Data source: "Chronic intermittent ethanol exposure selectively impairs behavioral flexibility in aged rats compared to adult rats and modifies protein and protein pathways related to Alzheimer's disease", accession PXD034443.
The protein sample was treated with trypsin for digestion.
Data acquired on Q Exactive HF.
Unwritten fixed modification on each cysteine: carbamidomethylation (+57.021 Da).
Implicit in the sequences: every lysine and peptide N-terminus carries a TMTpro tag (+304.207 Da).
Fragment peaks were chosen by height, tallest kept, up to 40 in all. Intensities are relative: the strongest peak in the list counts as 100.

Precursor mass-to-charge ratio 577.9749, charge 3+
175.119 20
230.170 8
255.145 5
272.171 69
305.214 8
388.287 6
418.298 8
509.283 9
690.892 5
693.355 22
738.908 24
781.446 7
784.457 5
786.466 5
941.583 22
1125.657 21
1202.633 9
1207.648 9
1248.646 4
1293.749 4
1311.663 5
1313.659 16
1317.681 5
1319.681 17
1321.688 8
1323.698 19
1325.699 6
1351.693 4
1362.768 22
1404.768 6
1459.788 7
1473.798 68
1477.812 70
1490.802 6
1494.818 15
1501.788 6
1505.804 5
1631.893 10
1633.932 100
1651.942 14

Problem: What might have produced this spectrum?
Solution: LCDKPAS[Phospho]PR
Estimated probability: 0.99
Not ruled out: none in contention

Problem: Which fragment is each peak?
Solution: 175.119 [y1] | 255.145 [y2-17] | 272.171 [y2] | 305.214 [tag ion] | 418.298 [b1] | 509.283 [y5-98] | 693.355 [b3] | 941.583 [y6-98] | 1125.657 [b4] | 1293.749 [b6] | 1362.768 [b7-98]

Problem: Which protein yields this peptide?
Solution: Disks large homolog 2 (Dlg2, Q63622), residues 354 to 362.

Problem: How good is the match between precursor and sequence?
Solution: That is an error of -0.4 ppm, since the calculated m/z is 577.9751.